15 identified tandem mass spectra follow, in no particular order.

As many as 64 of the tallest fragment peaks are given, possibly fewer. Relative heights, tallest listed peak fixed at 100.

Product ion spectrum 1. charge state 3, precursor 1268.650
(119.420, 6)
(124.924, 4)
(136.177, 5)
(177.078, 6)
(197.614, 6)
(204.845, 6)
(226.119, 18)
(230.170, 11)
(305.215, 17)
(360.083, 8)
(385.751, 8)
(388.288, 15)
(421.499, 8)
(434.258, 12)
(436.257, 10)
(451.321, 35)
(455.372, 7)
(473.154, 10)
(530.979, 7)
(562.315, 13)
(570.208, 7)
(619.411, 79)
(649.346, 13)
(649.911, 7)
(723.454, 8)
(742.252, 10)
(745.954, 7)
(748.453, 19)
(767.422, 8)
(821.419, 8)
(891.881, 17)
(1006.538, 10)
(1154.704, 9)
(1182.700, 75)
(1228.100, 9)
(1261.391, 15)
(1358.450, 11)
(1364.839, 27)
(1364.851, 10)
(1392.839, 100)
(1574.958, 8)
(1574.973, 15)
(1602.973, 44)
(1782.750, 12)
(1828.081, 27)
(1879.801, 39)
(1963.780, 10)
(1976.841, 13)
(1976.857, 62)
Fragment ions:
- y1 +K[+304.2071], 451.32
- y3 +PA, 619.41
- y4 +E, 748.45
- y6 +EE, 1006.54
- y13, 1782.75
- y13(2+), 891.88
- y14 +P, 1879.80
- y15 +P, 1976.86
- b1 +[+304.2071]-E, 434.26
- b2 +Q, 562.32
- b3 +S, 649.35
- b5 +TK[+304.2071], 1182.70
- b7 +PI, 1392.84
- b9 +PL, 1602.97
- b11 +PQ, 1828.08
- a5, 1154.70
- a7, 1364.84
- a9, 1574.97
- int(PQ), 226.12
- int(PLPQ), 436.26
- int(PPC[+45.9877]E), 473.15
- int(PPPC[+45.9877]E), 570.21
- whole tag, 305.22
Best match: [+304.2071]-EQSTK[+304.2071]PIPLPQPPPC[+45.9877]EGDNDEEEPAK[+304.2071], probability 0.90

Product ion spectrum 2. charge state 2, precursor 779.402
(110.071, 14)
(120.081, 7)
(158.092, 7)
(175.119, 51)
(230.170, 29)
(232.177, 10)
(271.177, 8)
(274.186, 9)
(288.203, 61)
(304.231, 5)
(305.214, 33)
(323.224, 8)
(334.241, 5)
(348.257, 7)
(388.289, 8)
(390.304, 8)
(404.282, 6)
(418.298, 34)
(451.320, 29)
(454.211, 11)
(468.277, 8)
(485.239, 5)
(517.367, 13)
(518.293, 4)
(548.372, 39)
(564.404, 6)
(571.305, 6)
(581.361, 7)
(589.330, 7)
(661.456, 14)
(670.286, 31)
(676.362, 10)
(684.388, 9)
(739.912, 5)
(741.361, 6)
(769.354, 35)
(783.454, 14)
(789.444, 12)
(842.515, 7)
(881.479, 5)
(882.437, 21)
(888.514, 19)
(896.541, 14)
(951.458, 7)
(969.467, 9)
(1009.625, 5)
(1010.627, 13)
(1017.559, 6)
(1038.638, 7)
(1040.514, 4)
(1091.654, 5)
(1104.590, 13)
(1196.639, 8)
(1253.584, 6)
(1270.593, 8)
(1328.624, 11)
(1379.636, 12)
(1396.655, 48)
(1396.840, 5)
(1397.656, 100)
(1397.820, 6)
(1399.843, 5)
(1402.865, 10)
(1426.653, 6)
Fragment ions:
- y1 +R, 175.12
- y2 +L, 288.20
- y4 +TE, 518.29
- y5 +A, 589.33
- y6 +S, 676.36
- y7 +L, 789.44
- y8 +V, 888.51
- y9 +E, 1017.56
- y10 +S, 1104.59
- b1 +[+304.2071]-C[+45.9877], 454.21
- b3 +SE, 670.29
- b4 +V, 769.35
- b5 +L, 882.44
- b6 +S, 969.47
- b7 +A, 1040.51
- b9 +TE, 1270.59
- y1-17, 158.09
- y2-17, 271.18
- b6-18, 951.46
- a4, 741.36
- whole tag, 305.21
Best match: [+304.2071]-C[+45.9877]SEVLSATELR, probability 0.90

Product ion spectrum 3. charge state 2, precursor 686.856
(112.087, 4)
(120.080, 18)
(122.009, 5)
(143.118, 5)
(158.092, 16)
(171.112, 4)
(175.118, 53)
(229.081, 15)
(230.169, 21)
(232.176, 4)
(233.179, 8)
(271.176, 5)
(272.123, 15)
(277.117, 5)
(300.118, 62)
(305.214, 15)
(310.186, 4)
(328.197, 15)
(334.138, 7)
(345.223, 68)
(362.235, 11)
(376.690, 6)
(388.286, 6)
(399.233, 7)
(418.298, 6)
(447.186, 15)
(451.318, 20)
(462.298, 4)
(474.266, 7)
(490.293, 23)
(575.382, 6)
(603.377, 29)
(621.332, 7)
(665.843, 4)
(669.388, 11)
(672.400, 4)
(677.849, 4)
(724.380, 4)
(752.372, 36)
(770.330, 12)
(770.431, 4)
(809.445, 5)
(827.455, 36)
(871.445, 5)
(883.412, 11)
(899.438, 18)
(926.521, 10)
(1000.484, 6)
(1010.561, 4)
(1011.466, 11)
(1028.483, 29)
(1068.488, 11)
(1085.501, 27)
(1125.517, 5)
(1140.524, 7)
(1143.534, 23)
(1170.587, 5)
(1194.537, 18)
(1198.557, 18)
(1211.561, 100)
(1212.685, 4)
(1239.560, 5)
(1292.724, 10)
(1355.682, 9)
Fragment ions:
- y1 +R, 175.12
- y3 +GL, 345.22
- y4 +E, 474.27
- y5 +F, 621.33
- y6 +C[+45.9877], 770.33
- y7 +L, 883.41
- y8 +Q, 1011.47
- b1 +[+304.2071]-G, 362.24
- b2 +Q, 490.29
- b3 +L, 603.38
- b4 +C[+45.9877], 752.37
- b5 +F, 899.44
- b6 +E, 1028.48
- b7 +G, 1085.50
- y1-17, 158.09
- y2-17, 271.18
- y3-17, 328.20
- a2, 462.30
- a3, 575.38
- a4, 724.38
- a5, 871.45
- a6, 1000.48
- p-18(2+), 677.85
- int(GL-28), 143.12
- int(GL), 171.11
- int(FE), 277.12
- int(FEG), 334.14
- imm(R-17), 112.09
- imm(F), 120.08
- whole tag, 305.21
Best match: [+304.2071]-GQLC[+45.9877]FEGLR, probability 0.90

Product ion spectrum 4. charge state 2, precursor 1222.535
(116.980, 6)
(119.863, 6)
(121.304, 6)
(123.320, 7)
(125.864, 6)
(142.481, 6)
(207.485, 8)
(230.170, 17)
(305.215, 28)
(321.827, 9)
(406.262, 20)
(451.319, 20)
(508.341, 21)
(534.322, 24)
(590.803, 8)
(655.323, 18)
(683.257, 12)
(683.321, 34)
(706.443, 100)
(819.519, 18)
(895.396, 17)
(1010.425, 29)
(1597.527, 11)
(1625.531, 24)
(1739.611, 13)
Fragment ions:
- y1 +K[+304.2071], 451.32
- y2 +G, 508.34
- y4 +PT, 706.44
- y5 +L, 819.52
- b1 +[+304.2071]-T, 406.26
- b2 +Q, 534.32
- b3 +C[+45.9877], 683.32
- b5 +PD, 895.40
- b6 +D, 1010.43
- b11, 1625.53
- a3, 655.32
- whole tag, 305.22
Best match: [+304.2071]-TQC[+45.9877]PDDSTC[+45.9877]C[+45.9877]ELPTGK[+304.2071], probability 0.90

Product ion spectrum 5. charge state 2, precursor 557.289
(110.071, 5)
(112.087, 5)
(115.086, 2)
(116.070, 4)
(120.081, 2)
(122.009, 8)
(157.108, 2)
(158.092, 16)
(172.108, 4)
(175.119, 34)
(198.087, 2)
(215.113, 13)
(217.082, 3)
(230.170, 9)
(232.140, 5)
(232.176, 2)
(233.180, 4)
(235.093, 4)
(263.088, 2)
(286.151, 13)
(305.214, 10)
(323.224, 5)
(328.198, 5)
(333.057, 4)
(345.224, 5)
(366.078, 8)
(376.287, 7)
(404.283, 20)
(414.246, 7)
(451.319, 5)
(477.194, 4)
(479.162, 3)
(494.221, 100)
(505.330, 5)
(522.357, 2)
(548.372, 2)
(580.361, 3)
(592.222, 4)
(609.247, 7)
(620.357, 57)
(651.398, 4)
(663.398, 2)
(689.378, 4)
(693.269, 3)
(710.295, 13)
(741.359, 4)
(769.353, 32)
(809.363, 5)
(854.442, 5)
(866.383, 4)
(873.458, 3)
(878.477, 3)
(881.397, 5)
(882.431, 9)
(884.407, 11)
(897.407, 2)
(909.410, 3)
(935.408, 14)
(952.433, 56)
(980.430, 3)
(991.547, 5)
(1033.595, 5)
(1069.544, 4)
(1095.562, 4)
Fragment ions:
- y1 +R, 175.12
- y2 +G, 232.14
- y3 +L, 345.22
- y4 +C[+45.9877], 494.22
- y5 +D, 609.25
- y6 +T, 710.30
- b1 +[+304.2071]-V, 404.28
- b2 +T, 505.33
- b3 +D, 620.36
- b4 +C[+45.9877], 769.35
- b5 +L, 882.43
- y1-18, 157.11
- y1-17, 158.09
- y2-17, 215.11
- y3-17, 328.20
- y4-17, 477.19
- y5-17, 592.22
- y6-17, 693.27
- a1, 376.29
- a4, 741.36
- a5, 854.44
- int(TD), 217.08
- int(C[+45.9877]L-28), 235.09
- int(C[+45.9877]L), 263.09
- int(TDC[+45.9877]), 366.08
- int(TDC[+45.9877]L), 479.16
- imm(R-17), 112.09
- whole tag, 305.21
Best match: [+304.2071]-VTDC[+45.9877]LGR, probability 0.90

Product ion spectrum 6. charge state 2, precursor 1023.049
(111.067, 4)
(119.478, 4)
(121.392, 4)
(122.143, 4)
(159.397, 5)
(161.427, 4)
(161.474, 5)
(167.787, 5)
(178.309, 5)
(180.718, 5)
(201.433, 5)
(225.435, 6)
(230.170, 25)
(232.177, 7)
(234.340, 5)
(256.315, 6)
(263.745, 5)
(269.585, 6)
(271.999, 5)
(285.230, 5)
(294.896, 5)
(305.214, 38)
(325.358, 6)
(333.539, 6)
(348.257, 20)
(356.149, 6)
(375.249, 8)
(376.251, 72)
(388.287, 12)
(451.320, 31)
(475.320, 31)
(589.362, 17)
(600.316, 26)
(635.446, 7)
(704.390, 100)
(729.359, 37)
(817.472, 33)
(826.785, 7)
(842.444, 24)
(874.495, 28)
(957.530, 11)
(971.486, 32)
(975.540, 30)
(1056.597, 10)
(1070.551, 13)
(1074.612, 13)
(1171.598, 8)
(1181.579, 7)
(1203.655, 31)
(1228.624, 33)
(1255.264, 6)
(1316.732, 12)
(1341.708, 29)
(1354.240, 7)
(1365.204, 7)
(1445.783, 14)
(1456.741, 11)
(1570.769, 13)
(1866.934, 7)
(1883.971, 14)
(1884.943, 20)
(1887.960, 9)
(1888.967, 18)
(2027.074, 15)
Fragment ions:
- y1 +K[+304.2071], 451.32
- y2 +C[+45.9877], 600.32
- y3 +E, 729.36
- y4 +I, 842.44
- y5 +E, 971.49
- y6 +V, 1070.55
- y7 +T, 1171.60
- y8 +G, 1228.62
- y9 +L, 1341.71
- y10 +D, 1456.74
- y11 +N, 1570.77
- b1 +[+304.2071]-A, 376.25
- b2 +V, 475.32
- b3 +N, 589.36
- b4 +D, 704.39
- b5 +L, 817.47
- b6 +G, 874.50
- b7 +T, 975.54
- b8 +V, 1074.61
- b9 +E, 1203.66
- b10 +I, 1316.73
- b11 +E, 1445.78
- b7-18, 957.53
- b8-18, 1056.60
- a1, 348.26
- whole tag, 305.21
Best match: [+304.2071]-AVNDLGTVEIEC[+45.9877]K[+304.2071], probability 0.90

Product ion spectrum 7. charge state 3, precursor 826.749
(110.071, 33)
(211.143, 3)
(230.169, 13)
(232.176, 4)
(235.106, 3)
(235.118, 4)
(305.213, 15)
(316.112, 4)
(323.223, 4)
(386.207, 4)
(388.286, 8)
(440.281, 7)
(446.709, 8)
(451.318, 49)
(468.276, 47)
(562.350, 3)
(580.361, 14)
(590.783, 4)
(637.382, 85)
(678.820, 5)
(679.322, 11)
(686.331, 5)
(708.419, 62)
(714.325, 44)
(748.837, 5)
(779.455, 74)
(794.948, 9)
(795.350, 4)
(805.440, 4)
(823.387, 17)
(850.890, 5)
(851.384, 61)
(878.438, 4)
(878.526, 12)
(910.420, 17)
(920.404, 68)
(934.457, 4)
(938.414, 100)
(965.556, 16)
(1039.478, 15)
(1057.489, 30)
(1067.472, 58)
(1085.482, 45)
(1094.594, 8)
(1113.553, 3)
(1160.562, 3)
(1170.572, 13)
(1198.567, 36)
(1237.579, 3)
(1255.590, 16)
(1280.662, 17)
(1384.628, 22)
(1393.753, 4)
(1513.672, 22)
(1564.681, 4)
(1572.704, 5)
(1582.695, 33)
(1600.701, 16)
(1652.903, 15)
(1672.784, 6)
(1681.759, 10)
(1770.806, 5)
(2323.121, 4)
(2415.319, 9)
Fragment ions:
- y1 +K[+304.2071], 451.32
- y2 +E, 580.36
- y3 +G, 637.38
- y4 +A, 708.42
- y5 +A, 779.46
- y6 +V, 878.53
- y7 +S, 965.56
- y8 +E, 1094.59
- y10 +GE, 1280.66
- y11 +I, 1393.75
- b1 +[+304.2071]-Y, 468.28
- b3 +PC[+45.9877], 714.33
- b4 +H, 851.38
- b5 +S, 938.41
- b6 +F, 1085.48
- b7 +I, 1198.57
- b8 +G, 1255.59
- b9 +E, 1384.63
- b10 +E, 1513.67
- b11 +S, 1600.70
- b13 +VA, 1770.81
- y2-18, 562.35
- b5-18, 920.40
- b6-18, 1067.47
- b7-18(2+), 590.78
- b8-18, 1237.58
- b11-18, 1582.70
- b12-18, 1681.76
- a1, 440.28
- a3, 686.33
- a4, 823.39
- a5, 910.42
- a6, 1057.49
- a7, 1170.57
- a11, 1572.70
- int(SF), 235.11
- int(GEE), 316.11
- imm(H), 110.07
- whole tag, 305.21
Best match: [+304.2071]-YPC[+45.9877]HSFIGEESVAAGEK[+304.2071], probability 0.90

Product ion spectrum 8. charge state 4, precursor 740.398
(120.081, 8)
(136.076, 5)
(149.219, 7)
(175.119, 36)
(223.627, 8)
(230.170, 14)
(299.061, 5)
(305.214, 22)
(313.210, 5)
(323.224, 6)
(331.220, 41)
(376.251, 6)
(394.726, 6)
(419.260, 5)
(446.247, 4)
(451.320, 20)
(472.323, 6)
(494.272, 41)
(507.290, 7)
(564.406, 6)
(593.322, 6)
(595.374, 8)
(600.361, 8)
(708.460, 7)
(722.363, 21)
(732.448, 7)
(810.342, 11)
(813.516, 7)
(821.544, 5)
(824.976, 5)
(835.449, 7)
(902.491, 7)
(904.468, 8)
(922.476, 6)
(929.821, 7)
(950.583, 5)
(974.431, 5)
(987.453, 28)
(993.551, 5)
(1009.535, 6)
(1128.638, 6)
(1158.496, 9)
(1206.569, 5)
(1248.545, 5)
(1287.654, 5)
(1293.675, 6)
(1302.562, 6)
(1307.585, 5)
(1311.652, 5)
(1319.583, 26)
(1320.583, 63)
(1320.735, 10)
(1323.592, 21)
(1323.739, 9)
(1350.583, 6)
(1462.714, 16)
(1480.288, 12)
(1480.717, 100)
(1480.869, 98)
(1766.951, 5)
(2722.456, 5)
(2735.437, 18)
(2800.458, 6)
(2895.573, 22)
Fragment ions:
- y1 +R, 175.12
- y2 +R, 331.22
- y3 +D, 446.25
- y3(2+), 223.63
- y9, 1128.64
- b1 +(+304.21)-N, 419.26
- b3 +SS, 593.32
- b4 +E, 722.36
- b5 +L, 835.45
- b6 +S, 922.48
- y2-18, 313.21
- b6-18, 904.47
- b11-64, 1766.95
- whole tag, 305.21
Best match: (+304.21)-NSSELSVM(+15.99)K(+304.21)DDVLEILDDRR, probability 0.90

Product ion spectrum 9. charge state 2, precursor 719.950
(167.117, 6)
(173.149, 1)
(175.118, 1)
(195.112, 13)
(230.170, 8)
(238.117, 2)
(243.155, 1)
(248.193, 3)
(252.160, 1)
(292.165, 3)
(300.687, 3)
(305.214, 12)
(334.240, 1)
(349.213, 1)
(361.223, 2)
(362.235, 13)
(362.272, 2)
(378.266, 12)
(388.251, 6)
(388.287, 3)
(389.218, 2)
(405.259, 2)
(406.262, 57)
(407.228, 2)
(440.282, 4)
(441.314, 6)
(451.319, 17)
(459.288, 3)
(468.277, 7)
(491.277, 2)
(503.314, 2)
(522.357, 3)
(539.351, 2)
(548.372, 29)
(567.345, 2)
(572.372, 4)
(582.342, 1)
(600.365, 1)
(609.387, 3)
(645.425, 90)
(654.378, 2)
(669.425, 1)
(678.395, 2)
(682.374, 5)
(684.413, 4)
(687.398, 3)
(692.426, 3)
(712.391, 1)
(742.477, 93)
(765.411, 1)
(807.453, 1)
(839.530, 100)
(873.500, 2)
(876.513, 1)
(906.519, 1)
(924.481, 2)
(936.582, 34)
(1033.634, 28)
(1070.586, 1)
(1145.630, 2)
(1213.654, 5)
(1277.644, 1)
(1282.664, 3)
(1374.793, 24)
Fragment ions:
- y1 +K(+304.21), 451.32
- y2 +P, 548.37
- y3 +P, 645.43
- y4 +P, 742.48
- y5 +P, 839.53
- y6 +P, 936.58
- y7 +P, 1033.63
- b1 +(+304.21)-T, 406.26
- b2 +P, 503.31
- b3 +P, 600.37
- a1, 378.27
- a3, 572.37
- int(PP-28), 167.12
- int(PP), 195.11
- int(PPP), 292.17
- int(PPPP), 389.22
- whole tag, 305.21
Best match: (+304.21)-TPPPPPPK(+304.21), probability 0.99

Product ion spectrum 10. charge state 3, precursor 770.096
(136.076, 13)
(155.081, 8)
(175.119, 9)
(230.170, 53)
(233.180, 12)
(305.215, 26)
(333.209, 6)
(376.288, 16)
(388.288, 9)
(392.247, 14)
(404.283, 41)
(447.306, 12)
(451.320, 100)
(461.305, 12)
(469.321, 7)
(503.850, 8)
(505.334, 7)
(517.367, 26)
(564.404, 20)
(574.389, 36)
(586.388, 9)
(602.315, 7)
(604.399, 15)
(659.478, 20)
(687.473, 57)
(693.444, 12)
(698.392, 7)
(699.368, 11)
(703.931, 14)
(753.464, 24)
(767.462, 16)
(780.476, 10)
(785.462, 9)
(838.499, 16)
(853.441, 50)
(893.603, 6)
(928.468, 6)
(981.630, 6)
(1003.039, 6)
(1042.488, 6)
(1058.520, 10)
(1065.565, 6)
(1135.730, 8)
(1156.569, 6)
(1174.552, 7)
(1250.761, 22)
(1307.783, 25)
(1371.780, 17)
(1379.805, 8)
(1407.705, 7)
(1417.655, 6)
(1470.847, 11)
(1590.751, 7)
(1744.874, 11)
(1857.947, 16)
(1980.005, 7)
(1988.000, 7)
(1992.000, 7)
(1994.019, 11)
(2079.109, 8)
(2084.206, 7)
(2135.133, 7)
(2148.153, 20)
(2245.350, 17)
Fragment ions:
- y1 +K[+304.2071], 451.32
- y2 +L, 564.40
- y3 +E, 693.44
- y4 +S, 780.48
- y6 +EC[+45.9877], 1058.52
- b1 +[+304.2071]-R, 461.31
- b2 +K[+304.2071], 893.60
- b2(2+), 447.31
- b3(2+) +L, 503.85
- b4 +E, 1135.73
- b5 +D, 1250.76
- b6 +E, 1379.81
- b9 +C[+45.9877]SE, 1744.87
- b10 +L, 1857.95
- whole tag, 305.22
Best match: [+304.2071]-RK[+304.2071]LEDEC[+45.9877]SELK[+304.2071], probability 0.90

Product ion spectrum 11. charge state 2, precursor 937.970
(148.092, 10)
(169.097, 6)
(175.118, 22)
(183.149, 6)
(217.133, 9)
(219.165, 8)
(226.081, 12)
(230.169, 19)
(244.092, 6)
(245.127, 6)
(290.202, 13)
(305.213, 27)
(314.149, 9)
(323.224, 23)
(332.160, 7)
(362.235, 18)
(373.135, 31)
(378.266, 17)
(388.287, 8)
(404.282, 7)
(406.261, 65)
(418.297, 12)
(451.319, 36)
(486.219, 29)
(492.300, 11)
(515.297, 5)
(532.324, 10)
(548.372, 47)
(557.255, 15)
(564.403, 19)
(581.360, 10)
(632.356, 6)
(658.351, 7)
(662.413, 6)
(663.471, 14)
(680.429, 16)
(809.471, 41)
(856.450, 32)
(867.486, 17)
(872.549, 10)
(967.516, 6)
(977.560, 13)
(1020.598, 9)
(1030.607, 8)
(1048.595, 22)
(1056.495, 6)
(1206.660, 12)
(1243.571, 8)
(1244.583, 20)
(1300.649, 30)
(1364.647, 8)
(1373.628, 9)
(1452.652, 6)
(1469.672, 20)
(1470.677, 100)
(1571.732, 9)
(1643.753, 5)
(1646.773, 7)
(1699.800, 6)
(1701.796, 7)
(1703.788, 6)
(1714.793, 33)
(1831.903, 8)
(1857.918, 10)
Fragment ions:
- y1 +R, 175.12
- y4 +PFL, 532.32
- y11, 1243.57
- y13 +PE, 1469.67
- b1 +[+304.2071]-T, 406.26
- b3 +PE, 632.36
- y4-17, 515.30
- y13-17, 1452.65
- a1, 378.27
- whole tag, 305.21
Best match: [+304.2071]-TPESTC[+45.9877]SLSSPFLR, probability 0.90

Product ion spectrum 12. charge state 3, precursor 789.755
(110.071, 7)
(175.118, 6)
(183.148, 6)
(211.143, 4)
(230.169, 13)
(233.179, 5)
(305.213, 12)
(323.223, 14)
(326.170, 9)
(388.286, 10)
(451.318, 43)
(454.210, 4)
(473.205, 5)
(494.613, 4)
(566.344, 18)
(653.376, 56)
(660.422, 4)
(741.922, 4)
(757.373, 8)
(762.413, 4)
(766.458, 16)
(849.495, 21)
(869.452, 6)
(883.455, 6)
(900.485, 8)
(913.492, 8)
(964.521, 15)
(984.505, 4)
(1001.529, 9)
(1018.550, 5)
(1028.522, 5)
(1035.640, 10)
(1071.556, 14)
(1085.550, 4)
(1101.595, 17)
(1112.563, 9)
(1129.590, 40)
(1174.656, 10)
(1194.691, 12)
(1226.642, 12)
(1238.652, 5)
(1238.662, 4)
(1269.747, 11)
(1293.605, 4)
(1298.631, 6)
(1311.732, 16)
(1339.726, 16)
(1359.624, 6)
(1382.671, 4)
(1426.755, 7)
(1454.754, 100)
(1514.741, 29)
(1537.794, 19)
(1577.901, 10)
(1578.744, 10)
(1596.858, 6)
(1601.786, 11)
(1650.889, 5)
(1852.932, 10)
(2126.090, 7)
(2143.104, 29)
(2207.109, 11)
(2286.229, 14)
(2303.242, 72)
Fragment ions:
- y1 +K(+304.21), 451.32
- y2 +D, 566.34
- y3 +S, 653.38
- y4 +I, 766.46
- y5 +M(+15.99), 913.49
- y6 +D, 1028.52
- y8 +PL, 1238.66
- b4, 900.49
- b5 +T, 1001.53
- b6 +Q, 1129.59
- b7 +P, 1226.64
- b8 +L, 1339.73
- b9 +D, 1454.75
- b10 +M(+15.99), 1601.79
- y5-64, 849.50
- y6-64, 964.52
- y8-64, 1174.66
- b4-17, 883.46
- b5-17, 984.51
- b6-17, 1112.56
- b10-64, 1537.79
- b13-64, 1852.93
- a6, 1101.60
- a8, 1311.73
- a9, 1426.76
- int(PL-28), 183.15
- int(PL), 211.14
- int(PLD), 326.17
- int(PLDM(+15.99)), 473.21
- whole tag, 305.21
Best match: (+304.21)-YRFETQPLDM(+15.99)ISDK(+304.21), probability 0.99

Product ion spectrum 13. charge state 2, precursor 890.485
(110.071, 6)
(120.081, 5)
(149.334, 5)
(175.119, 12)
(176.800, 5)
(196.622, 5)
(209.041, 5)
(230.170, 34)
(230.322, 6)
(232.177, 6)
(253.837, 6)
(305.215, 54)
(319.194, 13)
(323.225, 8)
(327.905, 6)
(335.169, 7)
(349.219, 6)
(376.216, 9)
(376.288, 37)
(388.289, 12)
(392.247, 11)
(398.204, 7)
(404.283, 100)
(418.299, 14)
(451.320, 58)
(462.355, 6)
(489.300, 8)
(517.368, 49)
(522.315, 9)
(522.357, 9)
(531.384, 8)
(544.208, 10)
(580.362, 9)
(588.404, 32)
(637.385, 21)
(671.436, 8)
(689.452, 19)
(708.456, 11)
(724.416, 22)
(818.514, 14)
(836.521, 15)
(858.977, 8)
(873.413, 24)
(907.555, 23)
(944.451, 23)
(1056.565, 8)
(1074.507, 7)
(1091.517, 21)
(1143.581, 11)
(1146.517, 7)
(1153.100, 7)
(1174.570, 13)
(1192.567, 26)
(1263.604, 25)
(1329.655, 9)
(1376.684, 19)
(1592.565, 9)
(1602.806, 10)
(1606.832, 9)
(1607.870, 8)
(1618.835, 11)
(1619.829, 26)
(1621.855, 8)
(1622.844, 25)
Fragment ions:
- y1 +K[+304.2071], 451.32
- y2 +E, 580.36
- y3 +G, 637.39
- y4 +S, 724.42
- y5 +C[+45.9877], 873.41
- y6 +A, 944.45
- y7 +F, 1091.52
- y8 +T, 1192.57
- y9 +A, 1263.60
- y10 +I, 1376.68
- b1 +[+304.2071]-V, 404.28
- b2 +I, 517.37
- b3 +A, 588.40
- b4 +T, 689.45
- b5 +F, 836.52
- b6 +A, 907.56
- b7 +C[+45.9877], 1056.57
- b8 +S, 1143.58
- b10 +GE, 1329.66
- b4-18, 671.44
- b5-18, 818.51
- a1, 376.29
- imm(F), 120.08
- whole tag, 305.22
Best match: [+304.2071]-VIATFAC[+45.9877]SGEK[+304.2071], probability 0.90

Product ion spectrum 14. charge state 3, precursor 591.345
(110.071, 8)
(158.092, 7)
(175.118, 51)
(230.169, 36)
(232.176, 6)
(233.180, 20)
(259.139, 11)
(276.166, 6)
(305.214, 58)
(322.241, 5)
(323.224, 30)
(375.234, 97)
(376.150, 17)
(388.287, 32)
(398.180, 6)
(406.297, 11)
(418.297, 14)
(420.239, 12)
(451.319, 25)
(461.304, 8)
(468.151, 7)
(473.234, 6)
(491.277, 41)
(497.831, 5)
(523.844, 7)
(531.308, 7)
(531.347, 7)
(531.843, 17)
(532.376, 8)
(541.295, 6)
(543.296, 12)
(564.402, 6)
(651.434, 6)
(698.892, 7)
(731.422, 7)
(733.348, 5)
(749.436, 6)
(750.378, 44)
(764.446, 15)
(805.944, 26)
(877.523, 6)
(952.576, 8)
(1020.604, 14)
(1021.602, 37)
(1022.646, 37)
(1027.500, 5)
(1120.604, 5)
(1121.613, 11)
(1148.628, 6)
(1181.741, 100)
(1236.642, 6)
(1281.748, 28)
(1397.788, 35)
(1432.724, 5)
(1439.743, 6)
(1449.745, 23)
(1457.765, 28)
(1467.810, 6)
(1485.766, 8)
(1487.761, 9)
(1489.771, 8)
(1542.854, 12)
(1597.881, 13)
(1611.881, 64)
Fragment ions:
- y1 +R, 175.12
- y2 +T, 276.17
- y3 +V, 375.23
- y6 +PYD, 750.38
- y8 +VK(+304.21), 1281.75
- y9(2+) +D, 698.89
- b2 +(+304.21)-AD, 491.28
- b4 +VK(+304.21), 1022.65
- b7 +PYD, 1397.79
- y1-17, 158.09
- y2-17, 259.14
- y4-17, 473.23
- y6-17, 733.35
- int(PYD), 376.15
- whole tag, 305.21
Best match: (+304.21)-ADVK(+304.21)PYDVTR, probability 0.99

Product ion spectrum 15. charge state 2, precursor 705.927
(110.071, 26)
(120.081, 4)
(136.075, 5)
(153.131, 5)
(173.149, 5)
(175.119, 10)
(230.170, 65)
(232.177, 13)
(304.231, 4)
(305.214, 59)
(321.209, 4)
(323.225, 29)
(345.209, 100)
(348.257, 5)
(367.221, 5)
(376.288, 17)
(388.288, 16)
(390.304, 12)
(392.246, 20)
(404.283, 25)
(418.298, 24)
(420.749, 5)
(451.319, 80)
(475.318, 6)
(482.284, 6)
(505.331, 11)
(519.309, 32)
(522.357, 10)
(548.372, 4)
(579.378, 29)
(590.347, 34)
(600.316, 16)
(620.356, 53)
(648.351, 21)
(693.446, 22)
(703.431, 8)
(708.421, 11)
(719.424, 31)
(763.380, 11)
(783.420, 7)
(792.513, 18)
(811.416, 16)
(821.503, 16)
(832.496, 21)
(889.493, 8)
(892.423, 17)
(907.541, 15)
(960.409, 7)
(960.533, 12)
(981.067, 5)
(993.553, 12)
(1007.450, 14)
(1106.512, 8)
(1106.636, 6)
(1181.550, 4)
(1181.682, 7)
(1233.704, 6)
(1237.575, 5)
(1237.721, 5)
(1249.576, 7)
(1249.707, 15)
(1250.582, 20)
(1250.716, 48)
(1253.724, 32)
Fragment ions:
- y1 +K(+304.21), 451.32
- y2 +A, 522.36
- y3 +G, 579.38
- y4 +E, 708.42
- y5 +L, 821.50
- y7 +GD, 993.55
- b1 +(+304.21)-L, 418.30
- b2 +G, 475.32
- b3 +D, 590.35
- b4 +L, 703.43
- b6 +EG, 889.49
- b7 +A, 960.53
- y2-17, 505.33
- a1, 390.30
- whole tag, 305.21
Best match: (+304.21)-LGDLEGAK(+304.21), probability 0.99

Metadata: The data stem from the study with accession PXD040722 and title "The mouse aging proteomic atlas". organism=Mus musculus. The protease used was trypsin. Spectra from Orbitrap Fusion Lumos.